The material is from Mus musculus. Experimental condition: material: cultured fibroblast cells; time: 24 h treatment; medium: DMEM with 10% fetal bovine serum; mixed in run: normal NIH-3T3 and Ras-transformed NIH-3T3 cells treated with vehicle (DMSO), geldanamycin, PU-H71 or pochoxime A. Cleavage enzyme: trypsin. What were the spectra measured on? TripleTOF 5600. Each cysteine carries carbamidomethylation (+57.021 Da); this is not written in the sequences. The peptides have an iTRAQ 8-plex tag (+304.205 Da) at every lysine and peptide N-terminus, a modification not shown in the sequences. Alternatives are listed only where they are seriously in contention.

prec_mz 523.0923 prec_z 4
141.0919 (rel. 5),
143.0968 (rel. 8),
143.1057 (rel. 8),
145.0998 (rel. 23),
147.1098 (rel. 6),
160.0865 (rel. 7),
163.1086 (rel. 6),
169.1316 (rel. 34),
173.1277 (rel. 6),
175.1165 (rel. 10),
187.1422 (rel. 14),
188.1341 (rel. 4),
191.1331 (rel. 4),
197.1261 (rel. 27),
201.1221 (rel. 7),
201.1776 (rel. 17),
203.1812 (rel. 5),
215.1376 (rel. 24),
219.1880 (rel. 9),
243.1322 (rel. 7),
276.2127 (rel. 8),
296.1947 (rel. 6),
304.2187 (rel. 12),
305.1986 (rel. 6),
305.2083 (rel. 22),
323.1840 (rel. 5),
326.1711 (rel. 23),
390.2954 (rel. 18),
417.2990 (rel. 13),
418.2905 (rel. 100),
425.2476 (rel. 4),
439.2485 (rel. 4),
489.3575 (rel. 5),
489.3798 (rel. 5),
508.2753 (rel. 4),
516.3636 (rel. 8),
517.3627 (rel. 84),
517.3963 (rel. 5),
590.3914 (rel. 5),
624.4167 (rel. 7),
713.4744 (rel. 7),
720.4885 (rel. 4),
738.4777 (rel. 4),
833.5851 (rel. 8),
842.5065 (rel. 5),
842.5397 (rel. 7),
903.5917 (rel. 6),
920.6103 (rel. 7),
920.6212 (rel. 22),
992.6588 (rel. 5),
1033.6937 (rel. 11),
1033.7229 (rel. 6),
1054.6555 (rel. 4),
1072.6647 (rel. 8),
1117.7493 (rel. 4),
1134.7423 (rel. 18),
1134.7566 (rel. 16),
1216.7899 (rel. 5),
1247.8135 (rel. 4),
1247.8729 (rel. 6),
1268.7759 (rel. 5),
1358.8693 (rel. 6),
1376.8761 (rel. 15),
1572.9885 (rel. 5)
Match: IVPVEITISLLKR
Probability: 0.99
Also possible: none
PTMs: only the fixed ones
Elemental formula: C83[13C]14H173N23[15N]2O24
Calculated monoisotopic mass: 2088.3496 Da
Share of listed intensity explained: 67%
From protein: UMP-CMP kinase (Cmpk1, Q9DBP5)
Protein positions: 62-74
Protein's organism: Mus musculus
Residues whose order the peaks leave open: none
Fragment annotation: 418.2905 [b1]; 517.3627 [b2]; 169.1316 [int. VP-CO]; 197.1261 [int. VP]; 215.1376 [int. IT]; 326.1711 [int. PVE]; 920.6212 [y5]; 390.2954 [a1]; 1134.7566 [y7]; 1376.8761 [y9]; 187.1422 [int. IT-CO]; 417.2990 [y4^2]; 304.2187 [y2^2]; 1033.6937 [y6]; 175.1165 [y1]; 833.5851 [y4]; 201.1221 [int. IS]; 842.5397 [b5]; 624.4167 [y8^2]; 243.1322 [int. EI]; 713.4744 [b4]; 296.1947 [int. VPV]; 903.5917 [y5-NH3]; 1358.8693 [y9-H2O]; 173.1277 [int. IS-CO]; 489.3798 [a2]; 590.3914 [y2-NH3]; 1572.9885 [y11]; 738.4777 [y10^2]; 1247.8135 [y8]